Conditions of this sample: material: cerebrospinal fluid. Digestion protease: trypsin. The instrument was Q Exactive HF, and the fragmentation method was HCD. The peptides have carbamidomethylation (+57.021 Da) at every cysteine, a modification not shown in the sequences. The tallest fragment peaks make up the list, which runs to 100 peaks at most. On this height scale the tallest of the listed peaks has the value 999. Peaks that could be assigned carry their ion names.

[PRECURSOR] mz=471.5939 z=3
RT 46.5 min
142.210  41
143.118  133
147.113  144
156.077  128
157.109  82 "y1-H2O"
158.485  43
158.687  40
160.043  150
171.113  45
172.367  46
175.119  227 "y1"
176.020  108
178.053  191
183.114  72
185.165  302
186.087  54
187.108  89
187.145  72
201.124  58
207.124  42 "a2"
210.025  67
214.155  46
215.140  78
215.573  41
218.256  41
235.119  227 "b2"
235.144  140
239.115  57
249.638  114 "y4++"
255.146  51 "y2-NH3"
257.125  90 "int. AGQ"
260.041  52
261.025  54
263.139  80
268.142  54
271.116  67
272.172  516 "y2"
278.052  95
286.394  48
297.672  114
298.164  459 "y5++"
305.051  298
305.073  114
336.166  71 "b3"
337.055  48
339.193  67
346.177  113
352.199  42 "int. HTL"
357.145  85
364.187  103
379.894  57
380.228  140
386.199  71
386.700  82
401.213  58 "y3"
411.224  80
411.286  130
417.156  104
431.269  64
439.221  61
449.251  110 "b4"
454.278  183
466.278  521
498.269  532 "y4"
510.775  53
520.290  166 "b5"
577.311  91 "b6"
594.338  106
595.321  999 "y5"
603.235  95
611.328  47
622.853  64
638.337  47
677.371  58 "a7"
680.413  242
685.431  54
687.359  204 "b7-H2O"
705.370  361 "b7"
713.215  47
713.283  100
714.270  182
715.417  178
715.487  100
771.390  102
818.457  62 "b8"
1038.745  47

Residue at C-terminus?
That is arginine (R).

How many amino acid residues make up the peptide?
Residue count: 13.

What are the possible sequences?
PHTLAGQLPPEPR, 99%

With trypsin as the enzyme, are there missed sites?
It has none.